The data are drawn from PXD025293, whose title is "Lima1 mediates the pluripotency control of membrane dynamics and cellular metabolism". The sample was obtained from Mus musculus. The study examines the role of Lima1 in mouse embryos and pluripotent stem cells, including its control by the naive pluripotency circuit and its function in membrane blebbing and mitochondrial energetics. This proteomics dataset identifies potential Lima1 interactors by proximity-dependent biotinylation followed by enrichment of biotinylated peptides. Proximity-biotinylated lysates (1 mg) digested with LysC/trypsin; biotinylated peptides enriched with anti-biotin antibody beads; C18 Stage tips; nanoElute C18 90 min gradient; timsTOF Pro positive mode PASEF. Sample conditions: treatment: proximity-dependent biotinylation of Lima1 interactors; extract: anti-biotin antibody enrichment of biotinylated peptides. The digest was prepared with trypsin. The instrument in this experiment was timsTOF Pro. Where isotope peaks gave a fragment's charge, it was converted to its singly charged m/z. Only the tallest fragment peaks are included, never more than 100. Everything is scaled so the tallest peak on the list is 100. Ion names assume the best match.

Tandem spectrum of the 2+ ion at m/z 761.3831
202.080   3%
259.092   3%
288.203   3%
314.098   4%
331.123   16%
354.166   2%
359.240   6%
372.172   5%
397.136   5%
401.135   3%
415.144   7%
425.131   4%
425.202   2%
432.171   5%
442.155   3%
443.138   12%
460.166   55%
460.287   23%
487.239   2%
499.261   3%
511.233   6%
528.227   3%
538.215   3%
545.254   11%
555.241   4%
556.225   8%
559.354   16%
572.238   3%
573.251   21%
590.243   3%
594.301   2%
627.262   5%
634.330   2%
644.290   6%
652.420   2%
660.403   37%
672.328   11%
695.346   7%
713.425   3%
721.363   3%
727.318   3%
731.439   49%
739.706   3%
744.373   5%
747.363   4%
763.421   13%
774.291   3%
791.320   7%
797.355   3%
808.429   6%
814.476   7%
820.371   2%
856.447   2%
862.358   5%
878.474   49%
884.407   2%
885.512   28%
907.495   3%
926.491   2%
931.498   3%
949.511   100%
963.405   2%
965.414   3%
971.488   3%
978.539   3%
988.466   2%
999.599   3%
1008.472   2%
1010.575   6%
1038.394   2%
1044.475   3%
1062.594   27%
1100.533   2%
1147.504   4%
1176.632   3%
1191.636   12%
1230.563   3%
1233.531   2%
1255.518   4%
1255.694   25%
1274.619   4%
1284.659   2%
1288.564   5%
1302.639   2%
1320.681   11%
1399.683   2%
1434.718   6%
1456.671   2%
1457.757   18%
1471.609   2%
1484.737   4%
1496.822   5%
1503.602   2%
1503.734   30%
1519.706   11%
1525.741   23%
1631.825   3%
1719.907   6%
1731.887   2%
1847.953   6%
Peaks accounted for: 288.203 y2 +LR, 359.240 y3 +A, 460.287 y4 +T, 559.354 y5 +V, 660.403 y6 +T, 731.439 y7 +A, 878.474 y8 +M[Oxidation], 949.511 y9 +A, 1062.594 y10 +I, 1191.636 y11 +E, 1320.681 y12 +E, 1434.718 y13 +N, 202.080 b2 +SN, 331.123 b3 +E, 460.166 b4 +E, 573.251 b5 +I, 644.290 b6 +A, 791.320 b7 +M[Oxidation], 862.358 b8 +A, 963.405 b9 +T, 713.425 y7-H2O, 814.476 y8-CH4SO, 885.512 y9-CH4SO, 931.498 y9-H2O, 314.098 b3-NH3, 442.155 b4-H2O, 443.138 b4-NH3, 555.241 b5-H2O, 556.225 b5-NH3, 627.262 b6-NH3, 774.291 b7-NH3, 432.171 a4, 545.254 a5, 259.092 int EE
Interpretation: SNEEIAM[Oxidation]ATVTALR [0.99]
Chemical formula: C62H108N18O24S | Monoisotopic mass: 1520.7505 Da | Cleavages seen: 12 of 13 | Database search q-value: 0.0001 | Specificity: one end was not made by the enzyme